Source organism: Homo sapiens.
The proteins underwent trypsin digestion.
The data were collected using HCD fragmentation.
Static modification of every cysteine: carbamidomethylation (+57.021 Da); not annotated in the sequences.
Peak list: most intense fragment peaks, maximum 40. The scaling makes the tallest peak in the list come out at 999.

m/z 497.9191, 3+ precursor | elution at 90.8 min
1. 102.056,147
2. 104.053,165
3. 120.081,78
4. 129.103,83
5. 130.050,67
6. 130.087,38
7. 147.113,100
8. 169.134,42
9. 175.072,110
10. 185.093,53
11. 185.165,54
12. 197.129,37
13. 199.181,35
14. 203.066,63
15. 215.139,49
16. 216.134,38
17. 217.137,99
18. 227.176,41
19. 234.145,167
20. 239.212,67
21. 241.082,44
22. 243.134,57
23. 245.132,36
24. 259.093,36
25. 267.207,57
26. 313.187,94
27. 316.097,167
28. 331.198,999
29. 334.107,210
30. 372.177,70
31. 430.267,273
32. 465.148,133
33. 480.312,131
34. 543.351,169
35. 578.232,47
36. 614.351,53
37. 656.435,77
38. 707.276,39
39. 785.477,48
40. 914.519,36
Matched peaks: 147.113 -> y1; 234.145 -> y2; 331.198 -> y3; 430.267 -> y4; 543.351 -> y5; 656.435 -> y6; 785.477 -> y7; 914.519 -> y8; 203.066 -> b2; 334.107 -> b3; 465.148 -> b4; 578.232 -> b5; 707.276 -> b6; 129.103 -> y1-H2O; 130.087 -> y1-NH3; 216.134 -> y2-H2O; 313.187 -> y3-H2O; 316.097 -> b3-H2O; 175.072 -> a2; 169.134 -> internal VP-CO; 185.093 -> internal PS; 197.129 -> internal VP; 199.181 -> internal LL-CO; 215.139 -> internal IE-CO; 217.137 -> internal MI-CO; 227.176 -> internal LL; 241.082 -> internal EE-H2O; 243.134 -> internal IE; 245.132 -> internal MI; 259.093 -> internal EE; 372.177 -> internal IEE; 102.056 -> Imm-E; 104.053 -> Imm-M
Candidates, best first: {"DSMMIEELLVPSK": "99%"}
Molecular formula: C64H110N14O22S2
Error: -0.4 ppm
Intensity explained: 88%
Bond coverage: 11 of 12
Protein match: Ankyrin-3 (ANK3, Q12955)